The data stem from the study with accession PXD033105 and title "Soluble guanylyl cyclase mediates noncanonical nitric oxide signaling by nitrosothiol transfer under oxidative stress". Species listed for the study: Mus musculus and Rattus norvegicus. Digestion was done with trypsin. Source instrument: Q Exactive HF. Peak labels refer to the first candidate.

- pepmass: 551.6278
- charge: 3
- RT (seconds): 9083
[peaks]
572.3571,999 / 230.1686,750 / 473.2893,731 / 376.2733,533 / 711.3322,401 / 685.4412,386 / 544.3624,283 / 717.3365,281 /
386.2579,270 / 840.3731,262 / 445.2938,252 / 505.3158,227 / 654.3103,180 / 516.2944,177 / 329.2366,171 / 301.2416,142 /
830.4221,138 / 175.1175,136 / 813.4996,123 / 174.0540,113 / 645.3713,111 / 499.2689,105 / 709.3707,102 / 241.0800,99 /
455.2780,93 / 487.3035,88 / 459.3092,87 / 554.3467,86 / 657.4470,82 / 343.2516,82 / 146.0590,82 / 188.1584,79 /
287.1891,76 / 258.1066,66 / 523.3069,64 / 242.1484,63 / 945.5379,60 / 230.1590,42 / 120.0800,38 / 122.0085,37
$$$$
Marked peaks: 376.2733 = y1, 505.3158 = y2, 654.3103 = y3, 711.3322 = y4, 840.3731 = y5, 329.2366 = b1, 386.2579 = b2, 473.2893 = b3, 572.3571 = b4, 685.4412 = b5, 813.4996 = b6, 487.3035 = y2-H2O, 455.2780 = b3-H2O, 554.3467 = b4-H2O, 301.2416 = a1, 445.2938 = a3, 544.3624 = a4, 657.4470 = a5, 242.1484 = internal LQ, 258.1066 = internal QE, 230.1686 = tag ion
What it could be: {"[TMT6plex]-VGSVLQEGC[Methylthio]EK[TMT6plex]": "near certain"}
Modifications: a TMT 6/10/11-plex tag on the N-terminus, methylthio (MMTS) blocking on C9 and a TMT 6/10/11-plex tag on K11 | Formula: C64[13C]8H123N15[15N]2O22S2 | Monoisotopic mass: 1651.8679 Da | Precursor error: -3.8 ppm | Intensity explained: 76% | Precursor neutral mass: 1651.862 Da | Order taken from the database: none